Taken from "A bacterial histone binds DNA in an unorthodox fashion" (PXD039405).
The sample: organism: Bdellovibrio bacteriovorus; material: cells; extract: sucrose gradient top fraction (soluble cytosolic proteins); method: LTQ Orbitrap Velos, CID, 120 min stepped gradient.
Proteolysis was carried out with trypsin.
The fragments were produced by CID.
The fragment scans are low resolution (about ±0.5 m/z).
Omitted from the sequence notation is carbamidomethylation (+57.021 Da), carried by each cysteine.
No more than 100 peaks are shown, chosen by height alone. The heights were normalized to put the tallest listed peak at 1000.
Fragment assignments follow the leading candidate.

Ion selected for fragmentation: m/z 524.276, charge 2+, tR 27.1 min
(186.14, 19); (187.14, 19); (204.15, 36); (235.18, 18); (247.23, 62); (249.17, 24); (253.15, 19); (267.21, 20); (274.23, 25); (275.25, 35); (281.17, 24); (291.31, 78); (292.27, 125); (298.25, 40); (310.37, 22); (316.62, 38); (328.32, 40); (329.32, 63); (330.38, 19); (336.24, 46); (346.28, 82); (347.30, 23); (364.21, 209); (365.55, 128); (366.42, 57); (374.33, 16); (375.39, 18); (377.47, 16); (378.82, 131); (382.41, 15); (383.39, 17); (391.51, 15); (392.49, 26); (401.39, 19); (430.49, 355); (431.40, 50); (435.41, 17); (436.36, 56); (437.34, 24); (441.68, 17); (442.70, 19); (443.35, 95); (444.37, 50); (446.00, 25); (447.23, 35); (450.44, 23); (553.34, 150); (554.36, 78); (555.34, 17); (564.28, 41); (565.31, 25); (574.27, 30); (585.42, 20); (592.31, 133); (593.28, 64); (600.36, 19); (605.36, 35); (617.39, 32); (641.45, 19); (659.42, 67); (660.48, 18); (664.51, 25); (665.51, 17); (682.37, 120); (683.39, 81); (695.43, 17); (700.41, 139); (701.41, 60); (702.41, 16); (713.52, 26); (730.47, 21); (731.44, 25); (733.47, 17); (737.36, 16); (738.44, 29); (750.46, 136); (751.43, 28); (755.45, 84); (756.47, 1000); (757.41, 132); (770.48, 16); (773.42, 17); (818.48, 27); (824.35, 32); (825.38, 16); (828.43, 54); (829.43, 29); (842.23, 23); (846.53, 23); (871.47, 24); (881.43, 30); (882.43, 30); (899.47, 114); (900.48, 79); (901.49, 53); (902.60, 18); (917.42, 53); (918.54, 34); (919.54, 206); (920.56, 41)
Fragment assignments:
mz,ion
346.28,y3+
443.35,y4+
659.42,y6+
756.47,y7+
378.82,y7++
919.54,y8+
292.27,b2+
605.36,b5+
328.32,y3-H2O+
738.44,y7-H2O+
274.23,b2-H2O+
755.45,b7-H2O+
660.48,y6+ isotope
757.41,y7+ isotope
920.56,y8+ isotope
Possible identities: {"KYPSEPAQK": "99%"}
Modifications: none; Chemical formula: C47H74N12O15; Calculated mass: 1046.5397 Da; Neutral mass: 1046.537 Da